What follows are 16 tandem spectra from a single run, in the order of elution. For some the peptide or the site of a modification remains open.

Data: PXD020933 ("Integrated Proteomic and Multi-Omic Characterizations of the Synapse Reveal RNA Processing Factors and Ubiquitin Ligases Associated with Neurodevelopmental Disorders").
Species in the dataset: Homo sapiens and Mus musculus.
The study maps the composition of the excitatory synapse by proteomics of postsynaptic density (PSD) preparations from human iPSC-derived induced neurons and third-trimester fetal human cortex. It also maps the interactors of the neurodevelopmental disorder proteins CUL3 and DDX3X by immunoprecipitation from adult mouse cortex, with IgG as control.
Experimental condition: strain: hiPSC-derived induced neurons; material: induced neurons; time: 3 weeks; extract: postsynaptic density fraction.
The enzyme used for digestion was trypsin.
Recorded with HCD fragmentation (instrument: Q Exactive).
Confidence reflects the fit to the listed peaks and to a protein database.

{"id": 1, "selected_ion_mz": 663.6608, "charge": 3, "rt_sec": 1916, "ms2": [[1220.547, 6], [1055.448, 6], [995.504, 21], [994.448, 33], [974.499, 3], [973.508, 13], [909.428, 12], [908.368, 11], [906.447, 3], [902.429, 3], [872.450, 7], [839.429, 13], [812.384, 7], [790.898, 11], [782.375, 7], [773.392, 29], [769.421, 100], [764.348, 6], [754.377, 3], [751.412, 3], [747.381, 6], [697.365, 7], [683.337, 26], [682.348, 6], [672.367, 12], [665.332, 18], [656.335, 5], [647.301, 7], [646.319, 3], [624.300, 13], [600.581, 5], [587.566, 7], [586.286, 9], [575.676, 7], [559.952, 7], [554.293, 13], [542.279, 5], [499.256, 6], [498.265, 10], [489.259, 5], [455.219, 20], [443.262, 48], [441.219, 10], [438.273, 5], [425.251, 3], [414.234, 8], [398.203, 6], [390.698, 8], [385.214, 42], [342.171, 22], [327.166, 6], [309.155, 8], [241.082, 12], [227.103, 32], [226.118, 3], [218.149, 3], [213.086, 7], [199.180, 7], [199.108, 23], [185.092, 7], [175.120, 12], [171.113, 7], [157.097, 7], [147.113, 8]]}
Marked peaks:
175.120  y1
812.384  y17^2+
Candidate peptides:
1. IYSFGLGGN(deam)GQLGTGSTSNR picked at isotope +2 - 35%
2. IYSFGLGGNGQLGTGSTSN(deam)R picked at isotope +2 - 5%

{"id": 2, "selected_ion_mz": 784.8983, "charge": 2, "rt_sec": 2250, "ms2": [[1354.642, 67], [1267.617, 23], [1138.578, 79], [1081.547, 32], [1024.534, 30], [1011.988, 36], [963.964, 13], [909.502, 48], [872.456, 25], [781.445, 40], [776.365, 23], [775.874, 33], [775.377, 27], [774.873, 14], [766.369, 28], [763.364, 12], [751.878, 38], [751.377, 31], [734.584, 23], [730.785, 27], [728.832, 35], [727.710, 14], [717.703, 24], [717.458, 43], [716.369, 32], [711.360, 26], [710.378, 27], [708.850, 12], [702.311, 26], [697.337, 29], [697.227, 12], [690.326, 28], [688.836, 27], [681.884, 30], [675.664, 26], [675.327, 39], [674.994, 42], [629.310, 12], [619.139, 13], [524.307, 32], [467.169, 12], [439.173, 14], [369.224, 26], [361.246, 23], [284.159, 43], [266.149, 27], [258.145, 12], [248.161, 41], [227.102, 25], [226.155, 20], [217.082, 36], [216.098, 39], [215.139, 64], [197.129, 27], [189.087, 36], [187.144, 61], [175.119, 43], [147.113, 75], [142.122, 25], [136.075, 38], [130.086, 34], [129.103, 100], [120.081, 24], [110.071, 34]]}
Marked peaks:
147.113  y1
248.161  y2
361.246  y3
524.307  y4
781.445  y6
909.502  y8
1024.534  y9
1081.547  y10
1138.578  y11
1267.617  y12
1354.642  y13
215.139  b2
129.103  y1-H2O
130.086  y1-NH3
197.129  b2-H2O
284.159  b3-H2O
187.144  a2
136.075  immonium Y
Candidate peptides:
1. ITSEGGDGATK(fo)YITK - 85%

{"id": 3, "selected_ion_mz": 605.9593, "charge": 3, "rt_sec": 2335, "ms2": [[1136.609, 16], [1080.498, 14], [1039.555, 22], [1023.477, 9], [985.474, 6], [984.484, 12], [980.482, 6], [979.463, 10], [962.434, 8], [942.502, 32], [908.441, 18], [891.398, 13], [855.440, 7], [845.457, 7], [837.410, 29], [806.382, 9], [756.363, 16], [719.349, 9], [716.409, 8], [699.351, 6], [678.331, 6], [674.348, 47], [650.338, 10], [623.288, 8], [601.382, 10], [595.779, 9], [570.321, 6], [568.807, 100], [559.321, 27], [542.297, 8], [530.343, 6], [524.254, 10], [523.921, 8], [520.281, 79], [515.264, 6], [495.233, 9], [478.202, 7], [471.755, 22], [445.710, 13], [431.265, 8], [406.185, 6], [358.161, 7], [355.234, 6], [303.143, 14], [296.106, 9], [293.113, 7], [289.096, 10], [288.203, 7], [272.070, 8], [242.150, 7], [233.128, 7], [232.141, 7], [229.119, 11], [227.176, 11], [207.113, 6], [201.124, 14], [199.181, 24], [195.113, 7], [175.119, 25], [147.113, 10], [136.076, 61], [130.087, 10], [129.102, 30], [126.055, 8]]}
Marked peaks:
175.119  y1
288.203  y2
431.265  y3
559.321  y4
674.348  y5
837.410  y6
908.441  y7
1023.477  y8
1080.498  y9
495.233  b5
623.288  b6
979.463  b10
542.297  y4-NH3
756.363  y13-H2O^2+
406.185  b4-H2O
478.202  b5-NH3
303.143  b6-H2O^2+
719.349  b7-NH3
891.398  b9-NH3
445.710  b9-H2O^2+
962.434  b10-NH3
136.076  immonium Y
Candidate peptides:
1. QASHAQLGDAYDQE(me)IR - 90%

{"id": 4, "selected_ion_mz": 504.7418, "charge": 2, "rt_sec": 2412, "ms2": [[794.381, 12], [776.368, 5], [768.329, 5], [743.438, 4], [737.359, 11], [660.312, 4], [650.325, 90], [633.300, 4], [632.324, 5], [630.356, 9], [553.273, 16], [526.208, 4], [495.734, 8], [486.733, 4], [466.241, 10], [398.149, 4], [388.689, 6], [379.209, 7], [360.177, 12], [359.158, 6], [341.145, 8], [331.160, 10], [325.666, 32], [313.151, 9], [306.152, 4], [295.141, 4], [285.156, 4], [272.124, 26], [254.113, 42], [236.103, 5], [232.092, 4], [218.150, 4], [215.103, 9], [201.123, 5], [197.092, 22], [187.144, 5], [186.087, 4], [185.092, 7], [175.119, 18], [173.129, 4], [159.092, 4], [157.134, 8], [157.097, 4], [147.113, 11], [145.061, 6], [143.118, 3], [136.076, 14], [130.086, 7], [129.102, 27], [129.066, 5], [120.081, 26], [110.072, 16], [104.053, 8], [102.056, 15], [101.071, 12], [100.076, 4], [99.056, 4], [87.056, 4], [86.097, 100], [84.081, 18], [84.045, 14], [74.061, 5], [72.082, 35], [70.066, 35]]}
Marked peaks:
175.119  y1
379.209  y3
466.241  y4
553.273  y5
650.325  y6
325.666  y6^2+
737.359  y7
794.381  y8
215.103  b2
272.124  b3
359.158  b4
633.300  y6-NH3
360.177  y7-H2O^2+
776.368  y8-H2O
388.689  y8-H2O^2+
197.092  b2-H2O
254.113  b3-H2O
341.145  b4-H2O
100.076  a1
331.160  a4
495.734  precursor-H2O^2+
145.061  internal-SG
157.097  internal-SP-CO
185.092  internal-SP
232.092  internal-SGS
70.066  immonium P
72.082  immonium V
120.081  immonium F
Candidate peptides:
1. (fo)-VSGSPSSGFR - 80%
2. VS(fo)GSPSSGFR - 10%
The fragments leave the site open.

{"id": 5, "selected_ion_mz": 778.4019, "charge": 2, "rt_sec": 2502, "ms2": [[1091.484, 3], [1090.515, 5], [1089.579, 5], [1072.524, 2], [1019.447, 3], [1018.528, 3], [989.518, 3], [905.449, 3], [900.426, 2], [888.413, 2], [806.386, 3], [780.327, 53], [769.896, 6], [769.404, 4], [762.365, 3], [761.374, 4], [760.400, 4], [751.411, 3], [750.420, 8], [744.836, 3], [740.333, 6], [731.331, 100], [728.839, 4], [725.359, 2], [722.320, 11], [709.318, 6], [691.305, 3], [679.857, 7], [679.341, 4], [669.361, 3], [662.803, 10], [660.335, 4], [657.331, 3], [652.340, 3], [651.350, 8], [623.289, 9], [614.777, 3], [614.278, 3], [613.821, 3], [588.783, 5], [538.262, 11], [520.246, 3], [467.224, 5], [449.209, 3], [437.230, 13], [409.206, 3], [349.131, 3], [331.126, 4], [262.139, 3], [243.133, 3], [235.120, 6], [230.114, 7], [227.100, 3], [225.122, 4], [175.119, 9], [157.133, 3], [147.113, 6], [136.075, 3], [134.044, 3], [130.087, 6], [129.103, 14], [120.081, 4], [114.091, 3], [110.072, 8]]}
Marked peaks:
134.044  y1
349.131  y3
806.386  y7
905.449  y8
1018.528  y9
1089.579  y10
613.821  y11^2+
657.331  y12^2+
243.133  b2
467.224  b4
538.262  b5
651.350  b6
750.420  b7
331.126  y3-H2O
225.122  b2-H2O
449.209  b4-H2O
520.246  b5-H2O
114.091  a1
769.404  precursor-H2O^2+
769.896  precursor-NH3^2+
110.072  immonium H
Candidate peptides:
1. (ac)-VTSHAIVKEVTQSD - 90%

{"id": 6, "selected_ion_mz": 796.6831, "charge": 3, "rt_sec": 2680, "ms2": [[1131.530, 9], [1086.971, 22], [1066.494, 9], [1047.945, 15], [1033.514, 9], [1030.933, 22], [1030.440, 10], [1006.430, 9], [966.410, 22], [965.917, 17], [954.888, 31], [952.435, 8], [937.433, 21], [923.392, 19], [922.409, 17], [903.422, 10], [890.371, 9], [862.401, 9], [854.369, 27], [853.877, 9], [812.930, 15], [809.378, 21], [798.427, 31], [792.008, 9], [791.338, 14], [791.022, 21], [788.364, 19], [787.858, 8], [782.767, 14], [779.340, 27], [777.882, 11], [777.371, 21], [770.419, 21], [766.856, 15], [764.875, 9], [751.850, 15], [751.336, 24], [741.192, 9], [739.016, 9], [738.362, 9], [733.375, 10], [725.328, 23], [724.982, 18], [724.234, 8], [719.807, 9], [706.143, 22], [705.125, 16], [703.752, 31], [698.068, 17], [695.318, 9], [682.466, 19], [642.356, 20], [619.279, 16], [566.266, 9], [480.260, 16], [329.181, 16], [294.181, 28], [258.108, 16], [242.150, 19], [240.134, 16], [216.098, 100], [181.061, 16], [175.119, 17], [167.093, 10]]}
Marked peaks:
294.181  y2
480.260  y3
809.378  y6
937.433  y7
1131.530  y8
566.266  y8^2+
853.877  y13^2+
922.409  y14^2+
965.917  y15^2+
1030.440  y16^2+
1086.971  y17^2+
724.982  y17^3+
216.098  b2
329.181  b3
890.371  b15^2+
954.888  b16^2+
1047.945  b17^2+
751.336  b7-H2O
966.410  y15^2+ M+1
1030.933  y16^2+ M+1
Candidate peptides:
1. SQLESHSDQNMH(cam)QAEEWFK - 75%

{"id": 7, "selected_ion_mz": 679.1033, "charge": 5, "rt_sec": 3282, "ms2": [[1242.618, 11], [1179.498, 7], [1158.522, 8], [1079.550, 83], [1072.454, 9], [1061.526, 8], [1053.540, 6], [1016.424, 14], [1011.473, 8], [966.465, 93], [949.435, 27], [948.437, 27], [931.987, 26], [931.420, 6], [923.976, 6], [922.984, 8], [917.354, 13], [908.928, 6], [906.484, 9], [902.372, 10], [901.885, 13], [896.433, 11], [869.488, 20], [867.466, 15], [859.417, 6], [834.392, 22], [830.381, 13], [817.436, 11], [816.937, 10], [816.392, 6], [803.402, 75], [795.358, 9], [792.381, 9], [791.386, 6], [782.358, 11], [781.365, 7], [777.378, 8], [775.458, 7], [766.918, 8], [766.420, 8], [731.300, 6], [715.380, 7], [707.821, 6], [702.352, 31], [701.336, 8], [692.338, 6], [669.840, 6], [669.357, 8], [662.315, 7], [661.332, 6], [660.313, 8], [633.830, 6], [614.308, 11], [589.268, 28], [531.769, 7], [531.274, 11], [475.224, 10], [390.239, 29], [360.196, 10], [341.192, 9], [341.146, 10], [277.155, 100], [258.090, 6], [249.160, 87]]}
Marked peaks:
341.192  y3
614.308  y5
777.378  y6
834.392  y7
948.437  y8
1061.526  y9
701.336  y12^2+
917.354  b8
1016.424  b9
1179.498  b10
931.420  y8-NH3
1158.522  y10-NH3
692.338  y12-H2O^2+
949.435  y8 M+1
Candidate peptides:
1. DASDQREDVYIGNHMPC(cam)PENLNGYC(cam)IHGK picked at isotope +2 - 80%

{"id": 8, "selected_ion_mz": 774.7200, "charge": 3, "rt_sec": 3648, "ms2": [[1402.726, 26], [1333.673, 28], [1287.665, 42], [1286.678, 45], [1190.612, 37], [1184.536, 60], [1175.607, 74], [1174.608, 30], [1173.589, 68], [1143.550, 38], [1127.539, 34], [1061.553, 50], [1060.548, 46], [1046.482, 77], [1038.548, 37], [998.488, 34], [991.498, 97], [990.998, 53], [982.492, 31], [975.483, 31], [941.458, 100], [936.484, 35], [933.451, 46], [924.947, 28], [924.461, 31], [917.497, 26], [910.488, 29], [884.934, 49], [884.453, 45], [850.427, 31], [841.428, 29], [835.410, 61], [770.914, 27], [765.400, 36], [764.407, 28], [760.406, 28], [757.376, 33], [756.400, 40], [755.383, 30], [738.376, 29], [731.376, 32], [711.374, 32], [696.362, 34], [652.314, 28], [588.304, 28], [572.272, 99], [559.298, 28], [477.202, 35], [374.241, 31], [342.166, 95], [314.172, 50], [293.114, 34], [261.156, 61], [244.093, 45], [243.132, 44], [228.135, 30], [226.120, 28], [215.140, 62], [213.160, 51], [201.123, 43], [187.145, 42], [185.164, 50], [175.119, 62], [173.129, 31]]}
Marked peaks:
175.119  y1
559.298  y5
696.362  y6
910.488  y8
1038.548  y9
1175.607  y10
588.304  y10^2+
711.374  y12^2+
884.453  y15^2+
941.458  y16^2+
990.998  y17^2+
342.166  b3
982.492  y17-NH3^2+
314.172  a3
991.498  y17^2+ M+1
Candidate peptides:
1. (fo)-EAIVNSC(cam)VFVHQTLHQANAR - 85%

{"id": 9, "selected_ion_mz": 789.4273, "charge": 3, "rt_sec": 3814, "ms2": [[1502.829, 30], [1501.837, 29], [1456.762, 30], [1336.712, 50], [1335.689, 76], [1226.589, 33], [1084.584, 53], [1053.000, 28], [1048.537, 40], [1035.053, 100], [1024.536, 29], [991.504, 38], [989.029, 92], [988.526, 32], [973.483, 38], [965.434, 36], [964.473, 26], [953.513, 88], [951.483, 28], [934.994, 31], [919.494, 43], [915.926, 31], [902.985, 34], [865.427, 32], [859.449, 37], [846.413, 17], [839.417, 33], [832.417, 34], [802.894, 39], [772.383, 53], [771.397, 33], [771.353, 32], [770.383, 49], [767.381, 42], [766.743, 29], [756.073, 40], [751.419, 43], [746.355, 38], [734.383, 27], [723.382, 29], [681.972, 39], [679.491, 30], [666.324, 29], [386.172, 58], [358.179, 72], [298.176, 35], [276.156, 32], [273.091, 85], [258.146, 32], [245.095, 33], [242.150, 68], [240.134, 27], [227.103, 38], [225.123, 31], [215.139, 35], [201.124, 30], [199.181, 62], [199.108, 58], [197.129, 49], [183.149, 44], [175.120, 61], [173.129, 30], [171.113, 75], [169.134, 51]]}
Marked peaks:
276.156  y2
1501.837  y12
751.419  y12^2+
934.994  y15^2+
1035.053  y17^2+
1084.584  y18^2+
199.108  b2
298.176  b3
258.146  y2-H2O
171.113  a2
1502.829  y12 M+1
Candidate peptides:
1. TPVSITEHPKINEW(diox)LTLVEK - 30%

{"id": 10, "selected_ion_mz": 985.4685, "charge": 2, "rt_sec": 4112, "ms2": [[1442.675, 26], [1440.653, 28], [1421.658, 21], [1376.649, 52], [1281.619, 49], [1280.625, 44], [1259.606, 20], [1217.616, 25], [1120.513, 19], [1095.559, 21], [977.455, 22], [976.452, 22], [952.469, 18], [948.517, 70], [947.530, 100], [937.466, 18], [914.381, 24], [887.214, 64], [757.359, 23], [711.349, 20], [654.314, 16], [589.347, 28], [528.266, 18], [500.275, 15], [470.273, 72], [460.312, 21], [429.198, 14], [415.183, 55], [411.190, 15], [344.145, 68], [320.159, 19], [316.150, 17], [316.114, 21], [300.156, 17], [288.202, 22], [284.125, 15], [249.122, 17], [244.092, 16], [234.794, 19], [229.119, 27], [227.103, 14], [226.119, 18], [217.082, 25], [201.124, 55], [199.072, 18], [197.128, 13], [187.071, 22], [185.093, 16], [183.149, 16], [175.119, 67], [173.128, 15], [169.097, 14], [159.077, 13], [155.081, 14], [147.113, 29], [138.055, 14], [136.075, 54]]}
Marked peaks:
147.113  y1
460.312  y4
947.530  y8
1280.625  y11
1440.653  y12
229.119  b2
344.145  b3
415.183  b4
528.266  b5
1376.649  y12-CH4SO
201.124  a2
316.150  a3
500.275  a5
300.156  internal-DAL
316.114  internal-EDA
429.198  internal-EDAL
1281.619  y11 M+1
Candidate peptides:
1. VEDALC(cam)GEM(ox)PFQDSILK picked at isotope +2 - 99%

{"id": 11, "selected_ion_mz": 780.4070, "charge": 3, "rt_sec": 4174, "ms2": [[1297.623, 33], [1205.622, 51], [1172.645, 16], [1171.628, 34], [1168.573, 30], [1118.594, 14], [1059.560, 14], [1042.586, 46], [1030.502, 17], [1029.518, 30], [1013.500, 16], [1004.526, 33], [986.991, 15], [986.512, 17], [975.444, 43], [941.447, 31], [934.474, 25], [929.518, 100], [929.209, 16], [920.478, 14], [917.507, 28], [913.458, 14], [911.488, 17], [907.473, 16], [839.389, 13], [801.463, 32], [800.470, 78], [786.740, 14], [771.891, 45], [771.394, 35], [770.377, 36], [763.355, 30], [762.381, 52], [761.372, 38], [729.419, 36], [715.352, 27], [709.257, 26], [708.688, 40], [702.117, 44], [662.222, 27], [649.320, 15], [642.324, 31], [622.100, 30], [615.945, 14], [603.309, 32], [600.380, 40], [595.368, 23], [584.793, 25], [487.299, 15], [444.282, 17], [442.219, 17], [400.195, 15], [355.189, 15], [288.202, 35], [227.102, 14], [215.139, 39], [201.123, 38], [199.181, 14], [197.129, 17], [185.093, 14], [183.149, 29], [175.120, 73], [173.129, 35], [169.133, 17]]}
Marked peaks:
175.120  y1
288.202  y2
487.299  y4
600.380  y5
729.419  y6
800.470  y7
929.518  y8
1042.586  y9
1171.628  y10
400.195  b3
642.324  b5
770.377  b6
1168.573  b9
584.793  b9^2+
1297.623  b10
649.320  b10^2+
911.488  y8-H2O
761.372  b12-H2O^2+
Candidate peptides:
1. VHYLEQQNK(fo)EIEAEIQALR - 80%

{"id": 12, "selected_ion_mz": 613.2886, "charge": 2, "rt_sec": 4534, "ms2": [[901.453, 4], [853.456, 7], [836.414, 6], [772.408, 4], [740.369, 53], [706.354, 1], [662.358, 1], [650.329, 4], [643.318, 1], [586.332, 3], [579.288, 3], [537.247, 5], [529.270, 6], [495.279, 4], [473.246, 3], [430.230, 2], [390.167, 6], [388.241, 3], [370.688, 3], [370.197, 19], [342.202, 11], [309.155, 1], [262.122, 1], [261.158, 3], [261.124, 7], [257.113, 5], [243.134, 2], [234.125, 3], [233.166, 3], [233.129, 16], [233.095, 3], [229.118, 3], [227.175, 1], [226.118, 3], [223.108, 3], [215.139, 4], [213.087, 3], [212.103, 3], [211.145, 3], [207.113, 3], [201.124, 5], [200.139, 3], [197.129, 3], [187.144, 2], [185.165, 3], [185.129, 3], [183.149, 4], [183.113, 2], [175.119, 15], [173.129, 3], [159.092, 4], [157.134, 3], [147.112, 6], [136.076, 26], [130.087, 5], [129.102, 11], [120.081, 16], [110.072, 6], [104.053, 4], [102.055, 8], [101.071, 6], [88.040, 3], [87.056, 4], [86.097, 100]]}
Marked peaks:
175.119  y1
537.247  y4
650.329  y5
836.414  y6
261.124  b2
390.167  b3
473.246  y4-CH4SO
586.332  y5-CH4SO
772.408  y6-CH4SO
901.453  y7-CH4SO
233.129  a2
86.097  immonium L/I
101.071  immonium Q
102.055  immonium E
104.053  immonium M
120.081  immonium F
159.092  immonium W
Candidate peptides:
1. (+26)-SFEWLSQM(ox)R - 50%

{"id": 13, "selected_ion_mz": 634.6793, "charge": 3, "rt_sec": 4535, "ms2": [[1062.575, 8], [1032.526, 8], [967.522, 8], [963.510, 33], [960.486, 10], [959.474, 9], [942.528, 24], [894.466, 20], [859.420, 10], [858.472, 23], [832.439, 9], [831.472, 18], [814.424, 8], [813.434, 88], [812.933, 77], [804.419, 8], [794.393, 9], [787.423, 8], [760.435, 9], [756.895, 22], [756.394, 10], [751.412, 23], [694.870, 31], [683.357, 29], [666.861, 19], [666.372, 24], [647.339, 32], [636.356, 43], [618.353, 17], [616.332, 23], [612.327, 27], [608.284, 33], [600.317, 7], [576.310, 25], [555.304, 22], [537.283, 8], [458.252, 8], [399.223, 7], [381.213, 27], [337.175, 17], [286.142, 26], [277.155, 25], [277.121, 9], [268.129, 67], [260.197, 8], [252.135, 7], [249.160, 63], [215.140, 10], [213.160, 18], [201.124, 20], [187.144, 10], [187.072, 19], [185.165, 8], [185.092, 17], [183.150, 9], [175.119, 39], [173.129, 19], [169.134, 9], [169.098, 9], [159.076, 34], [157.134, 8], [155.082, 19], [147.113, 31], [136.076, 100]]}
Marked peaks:
175.119  y1
458.252  y3
555.304  y4
612.327  y5
683.357  y6
959.474  y8
756.394  y13^2+
812.933  y14^2+
894.466  y15^2+
277.155  b2
794.393  y7-H2O
804.419  y14-NH3^2+
249.160  a2
252.135  internal-GPP
136.076  immonium Y
756.895  y13^2+ M+1
813.434  y14^2+ M+1
960.486  y8 M+1
Candidate peptides:
1. LYLARPLDFEAGPPWR picked at isotope +1 - 99%

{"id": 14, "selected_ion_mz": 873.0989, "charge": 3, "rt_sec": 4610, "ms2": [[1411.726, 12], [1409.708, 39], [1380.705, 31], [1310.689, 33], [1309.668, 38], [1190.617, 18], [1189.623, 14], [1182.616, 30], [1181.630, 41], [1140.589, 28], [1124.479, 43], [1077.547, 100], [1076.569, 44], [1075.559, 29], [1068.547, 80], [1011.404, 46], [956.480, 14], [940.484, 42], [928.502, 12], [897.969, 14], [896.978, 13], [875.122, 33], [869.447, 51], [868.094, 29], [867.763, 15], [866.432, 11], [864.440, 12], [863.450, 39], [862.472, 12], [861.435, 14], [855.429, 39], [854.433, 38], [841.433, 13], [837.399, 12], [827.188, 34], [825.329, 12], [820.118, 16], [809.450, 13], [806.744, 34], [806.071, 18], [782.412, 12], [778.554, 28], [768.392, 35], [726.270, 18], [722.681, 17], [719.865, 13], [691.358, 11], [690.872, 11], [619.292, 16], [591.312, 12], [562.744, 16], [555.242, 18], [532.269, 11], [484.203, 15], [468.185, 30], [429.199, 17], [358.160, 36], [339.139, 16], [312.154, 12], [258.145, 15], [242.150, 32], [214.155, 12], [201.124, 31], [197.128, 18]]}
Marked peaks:
532.269  y4
782.412  y6
869.447  y7
940.484  y8
1068.547  y9
1181.630  y10
591.312  y10^2+
1309.668  y11
1380.705  y12
690.872  y12^2+
896.978  y16^2+
1075.559  y19^2+
806.071  y21^3+
339.139  b3
468.185  b4
726.270  b6
825.329  b7
1011.404  b9
1124.479  b10
562.744  b10^2+
619.292  b11^2+
358.160  internal-EEV
429.199  internal-EEVA
Candidate peptides:
1. SNHEEEVADLLAQIQASHIT(fo)VER - 80%

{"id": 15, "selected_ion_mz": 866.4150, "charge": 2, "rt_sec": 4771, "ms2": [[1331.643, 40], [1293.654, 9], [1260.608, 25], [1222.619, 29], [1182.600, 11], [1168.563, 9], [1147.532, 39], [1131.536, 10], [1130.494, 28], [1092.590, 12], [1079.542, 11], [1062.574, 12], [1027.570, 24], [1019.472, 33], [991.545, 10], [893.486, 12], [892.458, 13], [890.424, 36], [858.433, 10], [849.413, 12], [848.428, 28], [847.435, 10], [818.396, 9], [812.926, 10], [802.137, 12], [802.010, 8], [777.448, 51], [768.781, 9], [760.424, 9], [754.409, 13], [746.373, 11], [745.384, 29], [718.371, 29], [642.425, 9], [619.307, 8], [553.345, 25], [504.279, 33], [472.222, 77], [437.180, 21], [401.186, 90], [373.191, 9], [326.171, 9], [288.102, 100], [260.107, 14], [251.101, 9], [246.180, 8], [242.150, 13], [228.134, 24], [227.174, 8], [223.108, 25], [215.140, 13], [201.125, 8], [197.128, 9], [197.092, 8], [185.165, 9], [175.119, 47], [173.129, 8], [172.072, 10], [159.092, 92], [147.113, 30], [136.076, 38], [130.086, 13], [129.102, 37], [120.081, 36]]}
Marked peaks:
175.119  y1
504.279  y4
619.307  y5
718.371  y6
890.424  y8
1019.472  y9
1147.532  y10
1260.608  y11
1331.643  y12
288.102  b2
401.186  b3
472.222  b4
1130.494  y10-NH3
260.107  a2
373.191  a3
197.128  internal-TL-H2O
215.140  internal-TL
242.150  internal-LQ
Candidate peptides:
1. (fo)-C(cam)VIALQEGDVDTLDR - 85%

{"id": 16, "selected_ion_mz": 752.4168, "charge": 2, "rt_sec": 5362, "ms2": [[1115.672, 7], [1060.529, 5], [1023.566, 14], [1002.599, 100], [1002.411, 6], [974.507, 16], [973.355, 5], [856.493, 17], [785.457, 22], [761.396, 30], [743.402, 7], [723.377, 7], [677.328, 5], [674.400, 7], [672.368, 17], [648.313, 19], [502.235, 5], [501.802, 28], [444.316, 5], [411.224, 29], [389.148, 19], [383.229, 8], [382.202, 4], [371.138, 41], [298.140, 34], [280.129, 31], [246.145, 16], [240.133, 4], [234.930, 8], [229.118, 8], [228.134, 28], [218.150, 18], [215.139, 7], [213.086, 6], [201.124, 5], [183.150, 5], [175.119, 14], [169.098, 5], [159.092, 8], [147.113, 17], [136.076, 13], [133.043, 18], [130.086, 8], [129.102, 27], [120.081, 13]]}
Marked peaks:
147.113  y1
218.150  y2
444.316  y4
1002.599  y9
501.802  y9^2+
1115.672  y10
229.118  b2
389.148  b3
502.235  b4
129.102  y1-H2O
130.086  y1-NH3
371.138  b3-H2O
201.124  a2
743.402  precursor-H2O^2+
672.368  internal-PAFKDL
120.081  immonium F
133.043  immonium C(cam)
Candidate peptides:
1. (fo)-LSC(cam)LPAFKDLIAK - 75%
2. LS(fo)C(cam)LPAFKDLIAK - 15%
The fragments leave the site open.